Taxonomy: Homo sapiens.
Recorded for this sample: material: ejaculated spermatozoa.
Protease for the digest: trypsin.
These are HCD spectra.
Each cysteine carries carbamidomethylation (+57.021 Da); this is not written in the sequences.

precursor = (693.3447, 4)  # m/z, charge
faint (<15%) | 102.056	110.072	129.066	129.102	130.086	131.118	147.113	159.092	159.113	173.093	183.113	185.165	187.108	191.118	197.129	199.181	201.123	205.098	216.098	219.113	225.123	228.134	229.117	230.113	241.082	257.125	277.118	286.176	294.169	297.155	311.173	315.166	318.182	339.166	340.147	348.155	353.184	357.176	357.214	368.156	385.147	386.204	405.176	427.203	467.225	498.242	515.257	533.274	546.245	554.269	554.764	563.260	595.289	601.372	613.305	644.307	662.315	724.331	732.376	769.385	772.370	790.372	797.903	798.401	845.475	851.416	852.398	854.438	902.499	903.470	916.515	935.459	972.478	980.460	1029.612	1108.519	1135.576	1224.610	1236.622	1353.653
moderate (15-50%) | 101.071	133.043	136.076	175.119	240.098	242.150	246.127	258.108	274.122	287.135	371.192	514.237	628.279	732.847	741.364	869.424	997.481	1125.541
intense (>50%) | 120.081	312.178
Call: VSQAFEQLCLLQEVQQQLNSDHR (99%)
Modified residues: only the fixed ones
Calculated monoisotopic mass: 2769.3504 Da
Observed mass: 2769.350 Da
Order taken from the database: V1-S2, L8-C9, L11-Q12
Peak assignments: y2 (312.178), Imm-F (120.081), Imm-Q (101.071), y6 (741.364), y5 (628.279), Imm-C(cam) (133.043), y7 (869.424), y1 (175.119), y9 (1125.541), int EQ (258.108), y8 (997.481), int EQ-H2O (240.098), int LC (274.122), int QL (242.150), int LC-CO (246.127), int EQL (371.192), y12-NH3^2 (732.847), int SQA (287.135), y4 (514.237), b4 (386.204), b7 (790.372), y9-NH3 (1108.519), y10 (1224.610), int QEV-H2O (339.166), Imm-E (102.056), int QQ (257.125), int VQ (228.134), int EV-CO (201.123), int FEQ (405.176), y9-NH3^2 (554.764), int FE (277.118), y6-NH3 (724.331), int QEV (357.176), y8-NH3 (980.460), b5 (533.274), int SQ (216.098), b6-H2O (644.307), y11 (1353.653), int AF (219.113), b2 (187.108), Imm-H (110.072), b3 (315.166), b6 (662.315), int EQ-CO (230.113), b3-H2O (297.155), int AF-CO (191.118), b5-H2O (515.257), y7-NH3 (852.398), y13^2 (797.903), y7-H2O (851.416), a2 (159.113), b7-H2O (772.370), y3 (427.203), y9-H2O^2 (554.269), int EV (229.117), int EQL-H2O (353.184), y14^2 (854.438), int AFE (348.155), y2-H2O (294.169)